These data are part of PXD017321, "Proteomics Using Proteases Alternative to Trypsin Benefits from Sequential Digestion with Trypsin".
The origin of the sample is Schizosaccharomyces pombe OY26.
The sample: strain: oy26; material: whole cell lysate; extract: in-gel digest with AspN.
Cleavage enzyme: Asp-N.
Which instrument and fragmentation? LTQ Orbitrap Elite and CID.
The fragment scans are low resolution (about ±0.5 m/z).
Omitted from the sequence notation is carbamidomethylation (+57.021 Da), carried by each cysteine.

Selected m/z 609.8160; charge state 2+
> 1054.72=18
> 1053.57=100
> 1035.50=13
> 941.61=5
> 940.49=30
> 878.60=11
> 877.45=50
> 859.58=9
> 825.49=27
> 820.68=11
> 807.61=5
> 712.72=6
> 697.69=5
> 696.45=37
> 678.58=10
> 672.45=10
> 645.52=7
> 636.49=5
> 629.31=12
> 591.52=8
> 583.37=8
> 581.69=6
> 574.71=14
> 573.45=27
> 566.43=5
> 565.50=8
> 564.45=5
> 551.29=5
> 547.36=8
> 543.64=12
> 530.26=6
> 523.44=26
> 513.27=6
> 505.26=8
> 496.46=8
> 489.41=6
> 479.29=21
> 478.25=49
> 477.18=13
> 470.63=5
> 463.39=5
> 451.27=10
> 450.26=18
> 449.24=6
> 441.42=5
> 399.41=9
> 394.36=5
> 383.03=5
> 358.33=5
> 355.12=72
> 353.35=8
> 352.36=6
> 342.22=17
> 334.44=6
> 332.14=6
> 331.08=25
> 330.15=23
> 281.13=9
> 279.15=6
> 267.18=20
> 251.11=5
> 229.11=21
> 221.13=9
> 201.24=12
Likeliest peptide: DLLGPSLEDLF
Posterior probability: 99%
Formula: C56H87N11O19
Theoretical neutral mass: 1217.6180 Da
Error: -0.4 ppm
Intensity explained: 47%
Measured neutral mass: 1217.617 Da
Labelled peaks: 1053.57: b10; 877.45: y8; 478.25: b5-H2O; 696.45: b7; 940.49: b9; 825.49: b8; 479.29: b5-H2O isotope; 229.11: b2; 1054.72: b10 isotope; 342.22: b3; 1035.50: b10-H2O; 201.24: a2; 878.60: y8 isotope; 583.37: b6; 505.26: y4-H2O; 279.15: y2; 636.49: y5; 394.36: y3; 941.61: b9 isotope